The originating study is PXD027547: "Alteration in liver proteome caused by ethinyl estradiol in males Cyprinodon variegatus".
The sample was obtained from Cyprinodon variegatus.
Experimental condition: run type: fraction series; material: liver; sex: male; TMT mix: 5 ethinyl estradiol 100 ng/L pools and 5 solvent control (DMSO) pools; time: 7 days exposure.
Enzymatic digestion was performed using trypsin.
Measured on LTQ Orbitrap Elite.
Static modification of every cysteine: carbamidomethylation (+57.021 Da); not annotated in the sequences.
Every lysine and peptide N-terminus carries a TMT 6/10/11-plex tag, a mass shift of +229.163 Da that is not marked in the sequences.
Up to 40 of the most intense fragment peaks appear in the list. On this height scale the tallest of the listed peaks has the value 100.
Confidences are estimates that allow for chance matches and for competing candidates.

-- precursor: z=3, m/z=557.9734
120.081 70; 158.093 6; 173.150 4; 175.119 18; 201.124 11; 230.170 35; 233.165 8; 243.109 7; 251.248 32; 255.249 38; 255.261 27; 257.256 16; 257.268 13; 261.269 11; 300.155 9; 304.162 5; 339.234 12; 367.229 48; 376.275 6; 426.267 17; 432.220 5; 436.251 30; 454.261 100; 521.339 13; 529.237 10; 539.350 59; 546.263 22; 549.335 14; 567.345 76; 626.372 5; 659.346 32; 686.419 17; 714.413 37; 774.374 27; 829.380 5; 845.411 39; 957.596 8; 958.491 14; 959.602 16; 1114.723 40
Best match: HSLFLADINQER - 99%
Monoisotopic mass: 1670.8943 Da; Intensity explained: 75%; Order taken from the database: none
Peaks accounted for:
120.081 70 "imm F"; 158.093 6 "y1-NH3"; 173.150 4 "unassigned"; 175.119 18 "y1"; 201.124 11 "int(SL)"; 230.170 35 "whole tag"; 233.165 8 "unassigned"; 243.109 7 "int(NQ)"; 251.248 32 "unassigned"; 255.249 38 "unassigned"; 255.261 27 "unassigned"; 257.256 16 "unassigned"; 257.268 13 "unassigned"; 261.269 11 "unassigned"; 300.155 9 "int(LAD)"; 304.162 5 "y2"; 339.234 12 "a1"; 367.229 48 "b1"; 376.275 6 "unassigned"; 426.267 17 "a2"; 432.220 5 "y3"; 436.251 30 "b2-H2O"; 454.261 100 "b2"; 521.339 13 "unassigned"; 529.237 10 "y4-NH3"; 539.350 59 "a3"; 546.263 22 "y4"; 549.335 14 "b3-H2O"; 567.345 76 "b3"; 626.372 5 "unassigned"; 659.346 32 "y5"; 686.419 17 "a4"; 714.413 37 "b4"; 774.374 27 "y6"; 829.380 5 "unassigned"; 845.411 39 "y7"; 957.596 8 "unassigned"; 958.491 14 "y8"; 959.602 16 "unassigned"; 1114.723 40 "unassigned"